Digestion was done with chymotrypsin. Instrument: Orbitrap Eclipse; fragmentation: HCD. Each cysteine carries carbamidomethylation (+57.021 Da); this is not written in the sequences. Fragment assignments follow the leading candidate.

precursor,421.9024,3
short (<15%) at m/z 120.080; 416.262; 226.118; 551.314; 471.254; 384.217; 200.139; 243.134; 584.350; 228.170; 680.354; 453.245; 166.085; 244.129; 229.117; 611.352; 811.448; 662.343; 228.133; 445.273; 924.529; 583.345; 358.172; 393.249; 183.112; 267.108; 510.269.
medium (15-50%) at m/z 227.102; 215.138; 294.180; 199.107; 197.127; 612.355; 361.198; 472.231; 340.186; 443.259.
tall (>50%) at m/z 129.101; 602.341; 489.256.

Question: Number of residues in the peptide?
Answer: Residues: 11.

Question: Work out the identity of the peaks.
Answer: y1 at 166.085, y2 at 294.180, y3 at 393.249, y3(2+) at 197.127, y5 at 551.314, y6 at 680.354, b2 at 229.117, b4 at 471.254, y6-H2O at 662.343, b3-NH3 at 340.186, b4-H2O at 453.245, a4 at 443.259, internal DKN at 358.172, imm. F at 120.080

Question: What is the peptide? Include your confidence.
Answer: IDKNLESAVKF
Confidence: 99%

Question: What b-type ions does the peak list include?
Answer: b2 and b4.